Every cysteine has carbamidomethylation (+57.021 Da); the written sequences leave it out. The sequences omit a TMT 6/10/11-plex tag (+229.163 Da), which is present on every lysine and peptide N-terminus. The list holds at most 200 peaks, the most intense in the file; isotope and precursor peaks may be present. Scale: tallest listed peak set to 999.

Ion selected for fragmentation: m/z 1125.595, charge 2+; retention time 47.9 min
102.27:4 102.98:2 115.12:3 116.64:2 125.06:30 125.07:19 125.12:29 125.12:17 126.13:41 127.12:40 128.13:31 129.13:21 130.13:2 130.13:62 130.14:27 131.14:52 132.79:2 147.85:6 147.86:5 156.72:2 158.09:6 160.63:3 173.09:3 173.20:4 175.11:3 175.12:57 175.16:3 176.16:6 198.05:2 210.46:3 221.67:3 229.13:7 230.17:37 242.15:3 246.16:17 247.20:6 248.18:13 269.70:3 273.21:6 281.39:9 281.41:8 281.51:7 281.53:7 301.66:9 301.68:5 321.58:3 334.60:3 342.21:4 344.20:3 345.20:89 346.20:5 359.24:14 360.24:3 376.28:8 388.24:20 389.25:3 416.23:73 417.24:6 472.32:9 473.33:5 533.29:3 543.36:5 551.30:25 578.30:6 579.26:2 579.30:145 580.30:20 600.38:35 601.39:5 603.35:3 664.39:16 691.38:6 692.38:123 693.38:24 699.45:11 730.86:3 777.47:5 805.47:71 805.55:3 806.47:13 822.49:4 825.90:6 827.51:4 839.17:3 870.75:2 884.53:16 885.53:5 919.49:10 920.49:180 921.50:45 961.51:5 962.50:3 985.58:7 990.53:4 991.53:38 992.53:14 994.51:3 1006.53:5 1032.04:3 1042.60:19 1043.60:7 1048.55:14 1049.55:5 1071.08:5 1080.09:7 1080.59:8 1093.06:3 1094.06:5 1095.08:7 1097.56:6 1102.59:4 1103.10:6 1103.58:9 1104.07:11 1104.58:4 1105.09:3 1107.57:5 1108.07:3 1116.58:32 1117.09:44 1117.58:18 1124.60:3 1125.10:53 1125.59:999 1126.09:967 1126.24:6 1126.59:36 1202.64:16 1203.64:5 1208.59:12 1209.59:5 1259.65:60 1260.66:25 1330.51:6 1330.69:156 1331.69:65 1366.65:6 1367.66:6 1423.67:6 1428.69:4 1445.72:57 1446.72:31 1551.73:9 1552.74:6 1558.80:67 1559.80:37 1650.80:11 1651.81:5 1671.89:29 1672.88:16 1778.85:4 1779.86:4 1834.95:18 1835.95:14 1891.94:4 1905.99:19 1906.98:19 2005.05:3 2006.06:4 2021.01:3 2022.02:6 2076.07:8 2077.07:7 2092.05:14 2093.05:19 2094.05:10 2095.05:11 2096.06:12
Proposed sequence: DAYILDAGCGTGQVGALLAR 0.99
Molecular formula: C94[13C]4H161N26[15N]O31S
Monoisotopic mass: 2249.1677 Da
Cleavages seen: 19 of 19
Residues whose order the peaks leave open: none
Fragment annotation: y1 (175.12) | y2 (246.16) | y3 (359.24) | y4 (472.32) | y5 (543.36) | y6 (600.38) | y7 (699.45) | y8 (827.51) | y9 (884.53) | y10 (985.58) | y11 (1042.60) | y12 (1202.64) | y13 (1259.65) | y14 (1330.69) | y15 (1445.72) | y16 (1558.80) | y17 (1671.89) | y18 (1834.95) | y19 (1905.99) | b1 (345.20) | b2 (416.23) | b3 (579.30) | b4 (692.38) | b5 (805.47) | b6 (920.49) | b7 (991.53) | b8 (1048.55) | b9 (1208.59) | b11 (1366.65) | b12 (1423.67) | b13 (1551.73) | b14 (1650.80) | b16 (1778.85) | b17 (1891.94) | b19 (2076.07) | y1-NH3 (158.09) | y2-NH3 (229.13) | y3-NH3 (342.21) | y15-NH3 (1428.69) | a2 (388.24) | a3 (551.30) | a4 (664.39) | a5 (777.47) | precursor-H2O²⁺ (1116.58) | precursor²⁺ (1125.59) | internal-GAL (242.15) | intact tag (230.17) | reporter ion (126.13) | reporter ion (127.12) | reporter ion (128.13) | reporter ion (129.13) | reporter ion (130.13) | reporter ion (130.13) | reporter ion (130.14) | reporter ion (131.14) | b1+i (346.20) | y3+i (360.24) | a2+i (389.25) | b2+i (417.24) | y4+i (473.33) | b3+i (580.30) | y6+i (601.39) | b4+i (693.38) | b5+i (806.47) | y9+i (885.53) | b6+i (921.50) | b7+i (992.53) | y11+i (1043.60) | b8+i (1049.55) | precursor-H2O²⁺+i (1117.09) | precursor-H2O²⁺+2i (1117.58) | precursor²⁺+i (1126.09) | precursor²⁺+2i (1126.59) | y12+i (1203.64) | b9+i (1209.59) | y13+i (1260.66) | y14+i (1331.69) | b11+i (1367.66) | y15+i (1446.72) | b13+i (1552.74) | y16+i (1559.80) | b14+i (1651.81) | y17+i (1672.88) | b16+i (1779.86) | y18+i (1835.95) | y19+i (1906.98) | b19+i (2077.07)

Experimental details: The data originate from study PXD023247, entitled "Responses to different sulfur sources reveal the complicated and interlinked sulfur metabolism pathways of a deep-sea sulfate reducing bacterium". Species sampled: Oceanidesulfovibrio marinus. Digestion protease: trypsin. Instrument used: Q Exactive Plus. Fragmentation used: HCD.